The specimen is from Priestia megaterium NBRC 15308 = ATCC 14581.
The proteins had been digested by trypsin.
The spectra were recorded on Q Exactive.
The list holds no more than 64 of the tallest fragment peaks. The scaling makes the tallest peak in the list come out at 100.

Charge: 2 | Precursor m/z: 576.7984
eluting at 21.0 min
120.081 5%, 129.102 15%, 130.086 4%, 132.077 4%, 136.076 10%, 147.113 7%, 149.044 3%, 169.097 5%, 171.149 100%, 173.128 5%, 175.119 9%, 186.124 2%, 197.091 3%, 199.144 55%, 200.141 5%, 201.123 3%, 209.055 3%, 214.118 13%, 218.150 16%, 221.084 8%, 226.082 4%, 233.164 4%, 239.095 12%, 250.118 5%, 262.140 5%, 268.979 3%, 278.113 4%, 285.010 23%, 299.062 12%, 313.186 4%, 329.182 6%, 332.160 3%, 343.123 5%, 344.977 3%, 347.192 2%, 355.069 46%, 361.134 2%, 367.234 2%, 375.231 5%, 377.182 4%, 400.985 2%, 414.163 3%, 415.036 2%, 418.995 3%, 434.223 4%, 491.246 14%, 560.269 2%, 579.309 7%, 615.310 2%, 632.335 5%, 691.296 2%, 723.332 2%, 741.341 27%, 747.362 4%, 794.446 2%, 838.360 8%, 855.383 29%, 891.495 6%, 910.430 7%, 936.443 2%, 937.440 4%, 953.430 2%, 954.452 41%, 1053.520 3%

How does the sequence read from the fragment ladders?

The precursor's neutral mass is 1151.582 Da, given m/z 576.7984 and charge 2+.

y series from the C-terminal end, starting value H2O + H+ (19.018):
y1 147.113: +128.095 = K
y2 218.150: +71.037 = A
y3 347.192: +129.042 = E
y4 434.223: +87.031 = S
y5 491.246: +57.023 = G
y7 741.341: +250.095 = a gap that fits C + F, or S + Y (order open)
y8 855.383: +114.042 = N
y9 954.452: +99.069 = V
y10 1053.520: +99.068 = V
The whole peptide (MH+) lies 99.07 above the last y ion, matching V

What the steps support is VVVN[250.095 Da]GSEAK; they leave the rest open.

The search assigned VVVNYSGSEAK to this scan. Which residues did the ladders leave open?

Gap 250.095 -> YS (250.095)
Total: 1151.582 Da calculated, 1151.582 Da from the precursor.

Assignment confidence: almost certain, 99%
Annotation: y1 +K (147.113), y2 +A (218.150), y3 +E (347.192), y4 +S (434.223), y5 +G (491.246), y7 +YS (741.341), y8 +N (855.383), y9 +V (954.452), y10 +V (1053.520), b2 +VV (199.144), y1-H2O (129.102), y1-NH3 (130.086), y2-H2O (200.141), y2-NH3 (201.123), y3-H2O (329.182), y6-H2O (560.269), y7-H2O (723.332), y8-NH3 (838.360), y9-H2O (936.443), a2 (171.149), VN-CO internal (186.124), VN internal (214.118), NY-CO internal (250.118), NY internal (278.113), VVN internal (313.186), SGSE internal (361.134), VNY internal (377.182), immonium Y (136.076)